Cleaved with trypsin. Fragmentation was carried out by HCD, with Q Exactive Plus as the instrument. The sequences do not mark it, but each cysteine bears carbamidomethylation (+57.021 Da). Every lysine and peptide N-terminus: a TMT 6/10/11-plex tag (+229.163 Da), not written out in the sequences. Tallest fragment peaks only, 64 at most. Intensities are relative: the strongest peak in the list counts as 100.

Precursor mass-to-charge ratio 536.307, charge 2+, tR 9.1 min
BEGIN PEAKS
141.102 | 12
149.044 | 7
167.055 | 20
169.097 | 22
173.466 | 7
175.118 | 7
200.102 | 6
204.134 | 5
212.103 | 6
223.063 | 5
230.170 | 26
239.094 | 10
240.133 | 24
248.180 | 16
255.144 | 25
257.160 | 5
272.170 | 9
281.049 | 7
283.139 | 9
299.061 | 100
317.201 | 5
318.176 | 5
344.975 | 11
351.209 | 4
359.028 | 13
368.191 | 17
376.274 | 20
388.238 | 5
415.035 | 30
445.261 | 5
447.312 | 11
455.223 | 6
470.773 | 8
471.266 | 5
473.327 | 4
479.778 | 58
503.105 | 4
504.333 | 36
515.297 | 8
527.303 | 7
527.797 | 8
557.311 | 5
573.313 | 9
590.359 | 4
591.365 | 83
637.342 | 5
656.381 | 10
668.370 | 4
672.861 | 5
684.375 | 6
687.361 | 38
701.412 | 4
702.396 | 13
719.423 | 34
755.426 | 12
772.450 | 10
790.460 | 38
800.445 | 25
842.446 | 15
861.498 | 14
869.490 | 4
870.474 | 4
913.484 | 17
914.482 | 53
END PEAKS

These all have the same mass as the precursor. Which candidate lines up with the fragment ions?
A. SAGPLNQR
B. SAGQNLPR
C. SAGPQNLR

Choice B (SAGQNLPR). b and y ions matched in the spectrum: 6 for A, 9 for B and 6 for C.

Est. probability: 99%
Peak identities: b5 687.361, whole tag 230.170, b6 800.445, y2-NH3 255.144, a6 772.450, b4 573.313, y2 272.170, precursor-NH3++ 527.797, precursor-H2O++ 527.303, y1 175.118, y6 684.375, b1 317.201, b2 388.238, b3 445.261